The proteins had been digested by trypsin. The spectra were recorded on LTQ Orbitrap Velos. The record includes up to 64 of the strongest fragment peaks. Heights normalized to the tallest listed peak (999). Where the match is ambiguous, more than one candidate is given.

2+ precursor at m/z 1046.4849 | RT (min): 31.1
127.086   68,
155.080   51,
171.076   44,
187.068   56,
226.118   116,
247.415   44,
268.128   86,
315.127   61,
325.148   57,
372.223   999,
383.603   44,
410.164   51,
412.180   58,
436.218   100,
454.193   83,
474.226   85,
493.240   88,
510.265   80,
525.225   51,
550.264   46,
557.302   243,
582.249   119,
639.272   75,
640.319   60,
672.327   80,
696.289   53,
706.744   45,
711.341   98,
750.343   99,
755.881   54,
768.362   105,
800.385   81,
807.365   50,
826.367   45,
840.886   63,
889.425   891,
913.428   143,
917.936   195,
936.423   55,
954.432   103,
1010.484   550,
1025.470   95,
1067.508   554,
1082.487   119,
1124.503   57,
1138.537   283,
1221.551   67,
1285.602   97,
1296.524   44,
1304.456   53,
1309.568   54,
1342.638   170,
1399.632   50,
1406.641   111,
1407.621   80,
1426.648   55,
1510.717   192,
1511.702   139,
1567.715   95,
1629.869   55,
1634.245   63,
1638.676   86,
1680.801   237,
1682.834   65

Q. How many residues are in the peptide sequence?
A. Number of residues: 24.

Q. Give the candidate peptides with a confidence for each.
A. GEAGPP(ox)GPAGFAGPP(ox)GADGQPGAK (90%)

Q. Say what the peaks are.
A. y4+ at 372.223, y6+ at 557.302, y7+ at 672.327, y9+ at 800.385, y10+ at 913.428, y11+ at 1010.484, y12+ at 1067.508, y13+ at 1138.537, y14+ at 1285.602, y15+ at 1342.638, y17+ at 1510.717, y17++ at 755.881, y19+ at 1680.801, y19++ at 840.886, y20++ at 889.425, y21++ at 917.936, b2+ at 187.068, b4+ at 315.127, b5+ at 412.180, b6+ at 525.225, b7+ at 582.249, b9+ at 750.343, b10+ at 807.365, b11+ at 954.432, b12+ at 1025.470, b13+ at 1082.487, b11-H2O+ at 936.423, int GP-CO at 127.086, int GP at 155.080, int P(ox)G at 171.076, int QP at 226.118, int GPP(ox) at 268.128, int GPP(ox)G at 325.148, int PP(ox)GPA at 436.218, int PP(ox)GAD at 454.193, int PP(ox)GPAG at 493.240

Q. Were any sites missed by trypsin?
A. None present.

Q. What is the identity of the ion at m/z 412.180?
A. m/z 412.180 = b5+; the first 5 residues (GEAGP), charge 1+.